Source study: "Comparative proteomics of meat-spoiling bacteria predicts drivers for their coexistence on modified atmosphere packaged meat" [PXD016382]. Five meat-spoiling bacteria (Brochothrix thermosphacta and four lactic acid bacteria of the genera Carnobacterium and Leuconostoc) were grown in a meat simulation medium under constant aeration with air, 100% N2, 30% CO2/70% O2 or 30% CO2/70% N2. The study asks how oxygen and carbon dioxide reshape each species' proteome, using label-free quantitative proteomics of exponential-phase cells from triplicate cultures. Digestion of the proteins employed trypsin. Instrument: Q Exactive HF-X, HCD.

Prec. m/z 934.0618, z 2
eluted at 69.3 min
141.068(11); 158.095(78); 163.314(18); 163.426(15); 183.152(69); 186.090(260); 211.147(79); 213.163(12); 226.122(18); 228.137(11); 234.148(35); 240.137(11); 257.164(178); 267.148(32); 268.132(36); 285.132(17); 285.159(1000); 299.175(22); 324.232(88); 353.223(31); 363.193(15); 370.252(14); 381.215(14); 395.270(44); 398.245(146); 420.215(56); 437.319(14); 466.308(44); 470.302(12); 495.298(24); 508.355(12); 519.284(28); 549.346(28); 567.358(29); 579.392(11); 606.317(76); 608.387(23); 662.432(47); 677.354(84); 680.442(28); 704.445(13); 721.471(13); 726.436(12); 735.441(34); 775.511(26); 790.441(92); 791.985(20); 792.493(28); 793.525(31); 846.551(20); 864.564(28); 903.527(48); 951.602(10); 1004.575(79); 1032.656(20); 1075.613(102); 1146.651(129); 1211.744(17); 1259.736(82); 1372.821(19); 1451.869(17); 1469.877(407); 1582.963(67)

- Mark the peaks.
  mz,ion
234.148,y2
363.193,y3
420.215,y4
519.284,y5
606.317,y6
677.354,y7
790.441,y8
903.527,y9
1004.575,y10
1075.613,y11
1146.651,y12
1259.736,y13
1372.821,y14
1469.877,y15
735.441,y15(2+)
1582.963,y16
791.985,y16(2+)
186.090,b2
285.159,b3
398.245,b4
495.298,b5
608.387,b6
721.471,b7
1451.869,y15-H2O
726.436,y15-H2O(2+)
267.148,b3-H2O
268.132,b3-NH3
381.215,b4-NH3
704.445,b7-NH3
158.095,a2
257.164,a3
370.252,a4
183.152,int LP-CO
211.147,int LP
213.163,int VL
324.232,int LPI
395.270,int PILA
437.319,int LPIL
466.308,int PILAA
567.358,int PILAAT
792.493,y16(2+)+i

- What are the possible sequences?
  NAVLPILAATILASVGESK
Estimated probability: 99%

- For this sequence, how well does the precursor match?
  With a calculated m/z of 934.0486, the error comes to +14.1 ppm.

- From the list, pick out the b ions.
  b2, b3, b4, b5, b6 and b7.

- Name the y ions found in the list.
  y2, y3, y4, y5, y6, y7, y8, y9, y10, y11, y12, y13, y14, y15 and y16.

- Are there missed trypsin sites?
  No missed sites.